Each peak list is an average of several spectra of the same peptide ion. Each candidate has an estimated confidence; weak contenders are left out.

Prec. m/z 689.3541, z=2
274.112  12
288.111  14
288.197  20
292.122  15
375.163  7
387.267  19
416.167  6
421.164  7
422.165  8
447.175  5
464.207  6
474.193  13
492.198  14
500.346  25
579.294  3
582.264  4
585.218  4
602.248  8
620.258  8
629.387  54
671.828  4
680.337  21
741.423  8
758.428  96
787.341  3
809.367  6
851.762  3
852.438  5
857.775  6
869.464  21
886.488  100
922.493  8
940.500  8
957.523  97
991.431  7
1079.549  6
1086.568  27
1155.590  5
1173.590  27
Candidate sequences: {"GFSEAQEELVLR": 0.99}
Formula: C60H96N16O21
Bond coverage: 9 of 11
Order not fixed by the main ion series: G1-F2, L11-R12
Fragment matches: {"y7": 886.488, "y8": 957.523, "y6": 758.428, "y5": 629.387, "y10": 1173.590, "y9": 1086.568, "y4": 500.346, "precursor-H2O++": 680.337, "y7-NH3": 869.464, "y2": 288.197, "y3": 387.267, "b3": 292.122, "b5": 492.198, "int SEA": 288.111, "b5-H2O": 474.193, "b3-H2O": 274.112, "b6": 620.258, "y8-NH3": 940.500, "b6-H2O": 602.248, "b4": 421.164, "b9": 991.431, "a5": 464.207, "int SEAQ": 416.167, "y10-H2O": 1155.590}

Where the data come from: The biological source of the sample is Zea mays. Fragmentation mode: CID.